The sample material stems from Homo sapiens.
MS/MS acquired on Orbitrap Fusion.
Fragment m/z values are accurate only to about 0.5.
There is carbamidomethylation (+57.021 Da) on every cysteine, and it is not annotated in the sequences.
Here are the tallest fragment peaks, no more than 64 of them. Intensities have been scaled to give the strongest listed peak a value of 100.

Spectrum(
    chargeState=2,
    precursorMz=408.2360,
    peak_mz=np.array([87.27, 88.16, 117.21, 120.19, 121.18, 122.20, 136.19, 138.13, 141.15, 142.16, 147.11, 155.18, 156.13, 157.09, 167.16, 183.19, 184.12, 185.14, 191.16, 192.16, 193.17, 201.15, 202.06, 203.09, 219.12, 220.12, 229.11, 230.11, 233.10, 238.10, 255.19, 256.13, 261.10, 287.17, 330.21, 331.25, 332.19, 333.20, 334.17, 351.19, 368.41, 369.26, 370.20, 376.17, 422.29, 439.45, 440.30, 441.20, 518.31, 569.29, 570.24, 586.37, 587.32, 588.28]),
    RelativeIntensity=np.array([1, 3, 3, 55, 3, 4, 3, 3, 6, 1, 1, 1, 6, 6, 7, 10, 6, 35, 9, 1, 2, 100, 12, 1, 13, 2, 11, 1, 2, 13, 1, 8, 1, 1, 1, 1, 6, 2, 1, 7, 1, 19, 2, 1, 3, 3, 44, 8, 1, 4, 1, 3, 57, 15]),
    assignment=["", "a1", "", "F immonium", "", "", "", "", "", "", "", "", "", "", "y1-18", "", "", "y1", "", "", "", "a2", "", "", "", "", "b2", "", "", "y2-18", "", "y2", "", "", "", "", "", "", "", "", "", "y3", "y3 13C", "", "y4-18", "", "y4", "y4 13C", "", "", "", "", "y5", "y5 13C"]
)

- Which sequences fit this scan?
    DLFALAR[Label:13C(6)15N(4)], confident, 99%

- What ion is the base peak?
  m/z 201.15 = a2; the first 2 residues (DL), charge 1+, minus CO.

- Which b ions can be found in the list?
  b2.

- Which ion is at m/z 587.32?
  That peak, m/z 587.32, is y5: the last 5 residues (FALAR), charge 1+.